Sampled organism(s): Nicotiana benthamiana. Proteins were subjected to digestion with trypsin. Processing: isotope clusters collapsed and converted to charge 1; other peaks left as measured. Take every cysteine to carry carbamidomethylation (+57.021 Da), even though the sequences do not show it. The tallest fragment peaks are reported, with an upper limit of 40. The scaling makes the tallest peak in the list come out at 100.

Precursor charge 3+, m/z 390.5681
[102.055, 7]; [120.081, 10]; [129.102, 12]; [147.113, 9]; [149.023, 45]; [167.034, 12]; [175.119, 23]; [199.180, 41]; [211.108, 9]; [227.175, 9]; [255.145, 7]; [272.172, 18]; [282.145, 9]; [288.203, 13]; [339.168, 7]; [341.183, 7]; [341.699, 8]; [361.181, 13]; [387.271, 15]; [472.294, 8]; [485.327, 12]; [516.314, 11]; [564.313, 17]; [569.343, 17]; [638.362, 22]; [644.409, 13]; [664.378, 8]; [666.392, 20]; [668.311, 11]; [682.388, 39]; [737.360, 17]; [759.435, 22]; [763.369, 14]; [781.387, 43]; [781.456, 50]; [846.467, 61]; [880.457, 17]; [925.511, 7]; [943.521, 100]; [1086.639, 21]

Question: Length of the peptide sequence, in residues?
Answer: Its length is 10 residues.

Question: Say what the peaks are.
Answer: 102.055 = immonium E, 175.119 = y1, 199.180 = a2, 227.175 = b2, 387.271 = y3, 516.314 = y4, 644.409 = y5, 759.435 = y6, 846.467 = y7, 925.511 = y8-H2O, 943.521 = y8

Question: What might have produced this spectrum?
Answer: ILPSDKELVR (99%)